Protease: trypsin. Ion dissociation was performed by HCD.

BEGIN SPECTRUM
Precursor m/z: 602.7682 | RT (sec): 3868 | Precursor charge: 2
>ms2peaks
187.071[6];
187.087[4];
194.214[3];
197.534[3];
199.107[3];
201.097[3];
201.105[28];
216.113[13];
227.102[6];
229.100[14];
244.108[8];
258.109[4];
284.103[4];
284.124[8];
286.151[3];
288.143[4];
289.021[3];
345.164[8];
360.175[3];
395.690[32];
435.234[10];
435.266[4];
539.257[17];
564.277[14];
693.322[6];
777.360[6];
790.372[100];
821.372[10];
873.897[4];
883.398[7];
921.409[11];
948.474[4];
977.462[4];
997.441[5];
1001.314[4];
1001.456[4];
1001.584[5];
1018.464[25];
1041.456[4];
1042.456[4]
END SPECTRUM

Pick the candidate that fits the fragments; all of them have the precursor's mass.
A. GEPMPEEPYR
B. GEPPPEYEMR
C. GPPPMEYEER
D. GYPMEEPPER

A - GEPMPEEPYR.

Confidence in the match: 99%
Marked peaks: 435.234 (y3), 564.277 (y4), 693.322 (y5), 790.372 (y6), 395.690 (y6(2+)), 921.409 (y7), 1018.464 (y8), 187.071 (b2), 284.124 (b3), 199.107 (int(EP-CO)), 201.105 (int(PM-CO)), 227.102 (int(EP)), 229.100 (int(PM))